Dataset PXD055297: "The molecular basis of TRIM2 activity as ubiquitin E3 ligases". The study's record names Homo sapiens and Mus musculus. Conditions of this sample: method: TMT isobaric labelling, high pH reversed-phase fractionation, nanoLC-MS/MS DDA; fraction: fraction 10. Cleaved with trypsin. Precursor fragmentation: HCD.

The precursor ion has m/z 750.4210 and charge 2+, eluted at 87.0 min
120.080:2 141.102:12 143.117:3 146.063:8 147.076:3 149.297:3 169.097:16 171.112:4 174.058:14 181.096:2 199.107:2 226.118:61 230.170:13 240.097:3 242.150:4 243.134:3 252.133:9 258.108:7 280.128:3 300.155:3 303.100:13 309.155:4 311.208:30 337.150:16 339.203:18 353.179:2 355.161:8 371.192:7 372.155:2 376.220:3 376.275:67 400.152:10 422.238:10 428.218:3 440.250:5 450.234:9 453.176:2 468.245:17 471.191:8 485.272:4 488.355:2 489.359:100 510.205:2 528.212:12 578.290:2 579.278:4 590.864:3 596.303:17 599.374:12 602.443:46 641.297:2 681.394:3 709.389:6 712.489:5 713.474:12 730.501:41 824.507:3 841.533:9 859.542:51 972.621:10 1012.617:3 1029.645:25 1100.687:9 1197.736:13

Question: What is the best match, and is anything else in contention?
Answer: (+42.01)-MEPAGLEQILK(+229.16) (99%)

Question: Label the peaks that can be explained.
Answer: {"y1": 376.275, "y2": 489.359, "y3": 602.443, "y4": 730.501, "y5": 859.542, "y6": 972.621, "y7": 1029.645, "y8": 1100.687, "y9": 1197.736, "y9++": 599.374, "b1": 174.058, "b2": 303.100, "b3": 400.152, "b4": 471.191, "b5": 528.212, "b6": 641.297, "y4-H2O": 712.489, "y4-NH3": 713.474, "y5-H2O": 841.533, "y7-NH3": 1012.617, "y9-NH3++": 590.864, "b4-H2O": 453.176, "b5-H2O": 510.205, "a1": 146.063, "a3": 372.155, "int. PA-CO": 141.102, "int. GL-CO": 143.117, "int. PA": 169.097, "int. GL": 171.112, "int. PAG": 226.118, "int. EQ-H2O": 240.097, "int. QI": 242.150, "int. LE": 243.134, "int. EQ": 258.108, "int. GLE": 300.155, "int. PAGL": 339.203, "int. LEQ-H2O": 353.179, "int. EPAG": 355.161, "int. LEQ": 371.192, "int. PAGLE": 468.245, "int. PAGLEQ": 596.303, "cleaved tag": 230.170}

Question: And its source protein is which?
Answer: Importin-4 (Ipo4, Q8VI75, Mus musculus), residues 1 to 11.

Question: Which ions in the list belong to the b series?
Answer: b1, b2, b3, b4, b5 and b6.